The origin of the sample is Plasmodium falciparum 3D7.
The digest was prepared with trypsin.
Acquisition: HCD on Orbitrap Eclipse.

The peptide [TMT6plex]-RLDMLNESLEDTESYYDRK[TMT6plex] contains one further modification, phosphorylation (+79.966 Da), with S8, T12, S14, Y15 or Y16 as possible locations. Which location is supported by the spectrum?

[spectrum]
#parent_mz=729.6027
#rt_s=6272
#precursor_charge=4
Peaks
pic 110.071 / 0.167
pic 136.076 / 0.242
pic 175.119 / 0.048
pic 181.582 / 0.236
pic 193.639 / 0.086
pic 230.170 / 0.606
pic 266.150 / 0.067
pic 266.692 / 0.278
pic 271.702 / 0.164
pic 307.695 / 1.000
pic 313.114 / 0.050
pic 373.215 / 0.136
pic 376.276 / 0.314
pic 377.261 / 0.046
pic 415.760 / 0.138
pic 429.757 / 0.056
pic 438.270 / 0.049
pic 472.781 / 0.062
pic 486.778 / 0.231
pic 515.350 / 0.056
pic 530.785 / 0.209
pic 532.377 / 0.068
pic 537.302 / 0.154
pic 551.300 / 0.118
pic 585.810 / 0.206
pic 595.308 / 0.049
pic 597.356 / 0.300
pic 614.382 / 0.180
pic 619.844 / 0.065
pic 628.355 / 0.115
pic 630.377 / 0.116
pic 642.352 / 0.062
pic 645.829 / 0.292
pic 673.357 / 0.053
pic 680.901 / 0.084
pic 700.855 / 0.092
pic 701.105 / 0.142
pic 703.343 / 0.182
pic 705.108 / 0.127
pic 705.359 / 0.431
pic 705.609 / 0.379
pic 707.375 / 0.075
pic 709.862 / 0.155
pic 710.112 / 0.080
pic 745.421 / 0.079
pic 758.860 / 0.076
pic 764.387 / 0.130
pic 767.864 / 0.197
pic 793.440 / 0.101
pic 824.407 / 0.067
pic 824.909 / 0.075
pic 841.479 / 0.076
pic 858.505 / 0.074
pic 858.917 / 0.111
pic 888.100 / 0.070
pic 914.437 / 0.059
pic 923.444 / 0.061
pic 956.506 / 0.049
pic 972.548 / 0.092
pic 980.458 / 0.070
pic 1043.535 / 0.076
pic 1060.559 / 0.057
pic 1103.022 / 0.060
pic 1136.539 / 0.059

What is seen for y8(2+) at 645.829, y9(2+) at 703.343 and y10(2+) at 767.864 fits S8 and does not fit T12. y6(2+) at 530.785, y8(2+) at 645.829 and y10(2+) at 767.864 will fit S8 but will not fit S14. A modification at S8 accounts for y6(2+) at 530.785, y8(2+) at 645.829 and y10(2+) at 767.864, whereas one at Y15 does not. The answer is S8, corresponding to [TMT6plex]-RLDMLNES[Phospho]LEDTESYYDRK[TMT6plex].

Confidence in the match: secure
Assignments:
ion	m/z
imm Y	136.076
b1(2+)	193.639
whole tag	230.170
y2(2+)	266.692
b3(2+)	307.695
b4(2+)	373.215
y1	376.276
b5(2+)	429.757
b6(2+)	486.778
y2-NH3	515.350
y6(2+)	530.785
y2	532.377
b7(2+)	551.300
b8-H3PO4(2+)	585.810
y7(2+)	595.308
b3-NH3	597.356
b3	614.382
y3-NH3	630.377
b9-H3PO4(2+)	642.352
y8(2+)	645.829
y9(2+)	703.343
precursor-H3PO4(4+)	705.108
b4	745.421
y10-H2O(2+)	758.860
b11-H3PO4(2+)	764.387
y10(2+)	767.864
y4-NH3	793.440
y11(2+)	824.407
y11(2+) 13C	824.909
b5-NH3	841.479
b5	858.505
y12-H3PO4(2+)	858.917
y13-H3PO4(2+)	923.444
y5-NH3	956.506
b6	972.548
y14-H3PO4(2+)	980.458
y6-NH3	1043.535
y6	1060.559